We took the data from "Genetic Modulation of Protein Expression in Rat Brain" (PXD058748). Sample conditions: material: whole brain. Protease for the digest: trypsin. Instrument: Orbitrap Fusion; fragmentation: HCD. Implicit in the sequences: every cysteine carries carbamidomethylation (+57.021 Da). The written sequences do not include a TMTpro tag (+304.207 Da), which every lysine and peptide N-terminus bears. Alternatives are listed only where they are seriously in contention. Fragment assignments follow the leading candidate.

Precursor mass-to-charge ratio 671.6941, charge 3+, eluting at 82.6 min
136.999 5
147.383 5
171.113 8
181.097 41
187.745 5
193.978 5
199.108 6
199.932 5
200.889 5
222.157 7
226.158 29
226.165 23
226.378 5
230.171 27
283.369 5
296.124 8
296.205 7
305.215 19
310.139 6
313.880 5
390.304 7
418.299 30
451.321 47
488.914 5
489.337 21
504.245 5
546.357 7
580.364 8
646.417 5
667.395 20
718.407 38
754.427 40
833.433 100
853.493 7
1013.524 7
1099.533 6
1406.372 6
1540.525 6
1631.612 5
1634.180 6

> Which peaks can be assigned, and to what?
- 171.113: internal PT-CO
- 181.097: internal PT-H2O
- 199.108: internal PT
- 226.165: y1^2
- 305.215: tag ion
- 390.304: a1
- 418.299: b1
- 451.321: y1
- 489.337: b2
- 546.357: b3
- 580.364: y2
- 667.395: y3
- 718.407: b5
- 754.427: y4
- 833.433: b6
- 853.493: y5
- 1013.524: b8-H2O

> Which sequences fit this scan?
IAGGDDPTEVSSEK (prob. 99%)